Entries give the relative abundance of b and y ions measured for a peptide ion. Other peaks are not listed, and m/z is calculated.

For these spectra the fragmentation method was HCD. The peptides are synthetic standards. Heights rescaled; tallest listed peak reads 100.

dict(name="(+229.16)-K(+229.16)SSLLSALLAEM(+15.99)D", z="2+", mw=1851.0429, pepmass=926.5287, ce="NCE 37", x=np.array([134.0448, 281.0802, 410.1228, 481.1599, 537.8498, 573.3683, 587.4281, 594.2440, 629.9104, 674.4601, 686.4524, 721.9709, 761.4922, 786.4922, 860.0099, 874.5762, 987.6603, 1074.6923, 1145.7294, 1258.8135, 1371.8976, 1442.9347]), abundance=np.array([1, 24, 3, 2, 51, 100, 8, 1, 73, 2, 20, 7, 6, 4, 2, 10, 10, 11, 17, 12, 4, 1]), ion=["y(1)", "y(2)", "y(3)", "y(4)", "b(6)++", "b(7)++", "b(1)", "y(5)", "b(8)++", "b(2)", "b(9)++", "b(10)++", "b(3)", "b(11)++", "b(12)++", "b(4)", "b(5)", "b(6)", "b(7)", "b(8)", "b(9)", "b(10)"])

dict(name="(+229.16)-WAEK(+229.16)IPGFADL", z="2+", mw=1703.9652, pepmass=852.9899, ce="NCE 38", x=np.array([132.1019, 247.1288, 318.1660, 416.2495, 465.2344, 487.2866, 543.8392, 592.3656, 616.3292, 619.3086, 620.8763, 694.4105, 729.9291, 732.3926, 787.4426, 973.5871, 1086.6711, 1089.6505, 1218.6931, 1240.7454, 1289.7302]), abundance=np.array([2, 6, 2, 34, 2, 100, 93, 7, 29, 43, 44, 36, 19, 3, 63, 28, 17, 4, 4, 1, 7]), ion=["y(1)", "y(2)", "y(3)", "b(1)", "y(4)", "b(2)", "b(5)++", "b(6)++", "b(3)", "y(6)", "b(7)++", "b(8)++", "b(9)++", "y(7)", "b(10)++", "b(4)", "b(5)", "y(8)", "y(9)", "b(7)", "y(10)"])

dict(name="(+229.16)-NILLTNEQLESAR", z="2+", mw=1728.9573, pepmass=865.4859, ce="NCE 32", x=np.array([175.1190, 246.1561, 333.1881, 344.2131, 457.2972, 462.2307, 570.3813, 575.3148, 683.4653, 703.3734, 784.5130, 832.4159, 898.5559, 946.4589, 1027.5985, 1047.5065, 1155.6571, 1160.5906, 1268.7412, 1273.6747, 1386.7587, 1397.7838, 1484.8158, 1555.8529]), abundance=np.array([23, 4, 25, 62, 57, 5, 100, 5, 40, 17, 17, 7, 9, 14, 16, 40, 14, 48, 6, 46, 20, 10, 3, 5]), ion=["y(1)", "y(2)", "y(3)", "b(1)", "b(2)", "y(4)", "b(3)", "y(5)", "b(4)", "y(6)", "b(5)", "y(7)", "b(6)", "y(8)", "b(7)", "y(9)", "b(8)", "y(10)", "b(9)", "y(11)", "y(12)", "b(10)", "b(11)", "b(12)"])

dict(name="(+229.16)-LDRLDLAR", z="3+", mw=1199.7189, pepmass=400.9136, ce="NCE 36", x=np.array([175.1190, 246.1561, 307.6948, 343.2543, 359.2401, 372.2298, 421.7503, 429.7432, 458.2812, 474.2671, 478.2923, 587.3511]), abundance=np.array([54, 17, 16, 17, 60, 29, 100, 8, 36, 37, 9, 17]), ion=["y(1)", "y(2)", "b(3)++", "b(1)", "y(3)", "y(6)++", "b(5)++", "y(7)++", "b(2)", "y(4)", "b(6)++", "y(5)"])

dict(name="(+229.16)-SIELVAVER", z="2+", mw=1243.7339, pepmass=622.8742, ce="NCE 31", x=np.array([175.1190, 430.2863, 474.2671, 559.3289, 573.3355, 672.4130, 686.4196, 771.4814, 815.4622, 842.5185, 941.5869, 1070.6295]), abundance=np.array([93, 10, 8, 31, 11, 42, 31, 60, 12, 100, 45, 80]), ion=["y(1)", "b(2)", "y(4)", "b(3)", "y(5)", "b(4)", "y(6)", "b(5)", "y(7)", "b(6)", "b(7)", "b(8)"])

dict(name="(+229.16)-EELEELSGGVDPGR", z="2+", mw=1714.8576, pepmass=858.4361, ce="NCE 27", x=np.array([175.1190, 329.1932, 359.2128, 488.2554, 601.3395, 730.3821, 859.4246, 972.5087, 1059.5408, 1387.6791]), abundance=np.array([3, 100, 2, 3, 2, 2, 7, 2, 1, 15]), ion=["y(1)", "y(3)", "b(1)", "b(2)", "b(3)", "b(4)", "b(5)", "b(6)", "b(7)", "b(11)"])

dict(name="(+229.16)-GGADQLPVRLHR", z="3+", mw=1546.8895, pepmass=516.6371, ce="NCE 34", x=np.array([175.1190, 312.1779, 389.2458, 415.2502, 425.2619, 509.8171, 530.2772, 562.3247, 618.8668, 631.3598, 658.3358, 687.3962, 771.4199, 777.4842]), abundance=np.array([74, 3, 8, 8, 5, 100, 64, 10, 5, 3, 28, 38, 8, 3]), ion=["y(1)", "y(2)", "y(6)++", "b(3)", "y(3)", "y(8)++", "b(4)", "b(9)++", "b(10)++", "y(11)++", "b(5)", "b(11)++", "b(6)", "y(6)"])

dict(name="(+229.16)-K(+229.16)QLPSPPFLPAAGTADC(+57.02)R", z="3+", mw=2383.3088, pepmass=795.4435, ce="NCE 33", x=np.array([175.1190, 294.2177, 335.1496, 358.2470, 414.7890, 450.1765, 459.7085, 463.3154, 506.8314, 516.2505, 521.2137, 555.3578, 587.4281, 603.8842, 622.2614, 638.3112, 677.4184, 679.2828, 686.8375, 715.4867, 733.9604, 750.3199, 782.4868, 818.0054, 821.3571, 828.5707, 918.4098, 925.6235, 1012.6555, 1025.5905, 1031.4939, 1178.5623, 1275.6150, 1353.8295, 1372.6678, 1459.6998, 1466.9136, 1556.7526]), abundance=np.array([11, 4, 100, 30, 86, 2, 20, 11, 86, 3, 3, 12, 12, 8, 3, 2, 68, 15, 37, 17, 36, 17, 1, 2, 14, 30, 93, 2, 34, 1, 8, 4, 14, 3, 7, 2, 4, 4]), ion=["y(1)", "b(1)++", "y(2)", "b(2)++", "b(3)++", "y(3)", "y(9)++", "b(4)++", "b(5)++", "y(10)++", "y(4)", "b(6)++", "b(1)", "b(7)++", "y(5)", "y(12)++", "b(8)++", "y(6)", "y(13)++", "b(2)", "b(9)++", "y(7)", "b(10)++", "b(11)++", "y(8)", "b(3)", "y(9)", "b(4)", "b(5)", "b(16)++", "y(10)", "y(11)", "y(12)", "b(8)", "y(13)", "y(14)", "b(9)", "y(15)"])

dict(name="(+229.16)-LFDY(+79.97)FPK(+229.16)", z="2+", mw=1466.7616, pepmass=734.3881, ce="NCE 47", x=np.array([343.2543, 376.2757, 473.3285, 490.3227, 605.3496, 620.3969, 848.3793, 863.4266, 995.4477]), abundance=np.array([58, 28, 93, 16, 100, 8, 9, 2, 2]), ion=["b(1)", "y(1)", "y(2)", "b(2)", "b(3)", "y(3)", "b(4)", "y(4)", "b(5)"])

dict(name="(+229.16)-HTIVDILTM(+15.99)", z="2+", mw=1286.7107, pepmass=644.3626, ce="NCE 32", x=np.array([166.0532, 267.1009, 340.7183, 367.2291, 380.1850, 398.2318, 454.7738, 468.2768, 511.3158, 581.3608, 680.4293, 795.4562, 908.5403, 1021.6243, 1122.6720]), abundance=np.array([40, 71, 3, 7, 9, 71, 15, 10, 2, 18, 16, 100, 57, 33, 3]), ion=["y(1)", "y(2)", "b(4)++", "b(1)", "y(3)", "b(5)++", "b(6)++", "b(2)", "b(7)++", "b(3)", "b(4)", "b(5)", "b(6)", "b(7)", "b(8)"])

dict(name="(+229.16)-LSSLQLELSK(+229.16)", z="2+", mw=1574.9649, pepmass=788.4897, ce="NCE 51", x=np.array([343.2543, 376.2757, 430.2863, 463.3078, 517.3184, 576.3918, 630.4024, 705.4344, 758.4610, 818.5185, 871.5450, 1000.5876]), abundance=np.array([100, 28, 83, 29, 93, 14, 41, 6, 42, 2, 5, 3]), ion=["b(1)", "y(1)", "b(2)", "y(2)", "b(3)", "y(3)", "b(4)", "y(4)", "b(5)", "y(5)", "b(6)", "b(7)"])

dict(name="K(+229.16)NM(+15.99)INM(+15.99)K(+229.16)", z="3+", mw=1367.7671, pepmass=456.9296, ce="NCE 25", x=np.array([262.1592, 310.1754, 319.1807, 366.7174, 375.7227, 376.2757, 423.7389, 449.2404, 472.3081, 497.2566, 523.3112, 619.3435, 637.3541, 732.4276, 750.4381]), abundance=np.array([5, 95, 30, 7, 11, 34, 4, 4, 90, 7, 40, 67, 100, 14, 12]), ion=["y(2)++", "b(3)++", "y(3)++", "b(4)++", "y(4)++", "y(1)", "b(5)++", "y(5)++", "b(2)", "b(6)++", "y(2)", "b(3)", "y(3)", "b(4)", "y(4)"])

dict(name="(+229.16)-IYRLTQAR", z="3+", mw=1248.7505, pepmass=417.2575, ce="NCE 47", x=np.array([175.1190, 246.1561, 331.7130, 343.2543, 372.7274, 374.2146, 438.7789, 454.2591, 475.2623, 502.8082, 506.3176, 588.3464]), abundance=np.array([92, 24, 29, 100, 2, 21, 3, 6, 33, 2, 26, 19]), ion=["y(1)", "y(2)", "b(3)++", "b(1)", "y(6)++", "y(3)", "b(5)++", "y(7)++", "y(4)", "b(6)++", "b(2)", "y(5)"])

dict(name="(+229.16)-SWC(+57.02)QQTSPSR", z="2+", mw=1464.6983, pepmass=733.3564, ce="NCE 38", x=np.array([175.1190, 262.1510, 317.2022, 359.2037, 446.2358, 503.2816, 547.2834, 663.3122, 675.3420, 791.3708, 803.4006, 919.4294, 963.4313, 1020.4771, 1107.5090, 1149.5106, 1291.5939]), abundance=np.array([78, 6, 100, 55, 36, 44, 23, 45, 17, 38, 18, 32, 24, 21, 21, 22, 10]), ion=["y(1)", "y(2)", "b(1)", "y(3)", "y(4)", "b(2)", "y(5)", "b(3)", "y(6)", "b(4)", "y(7)", "b(5)", "y(8)", "b(6)", "b(7)", "y(9)", "b(9)"])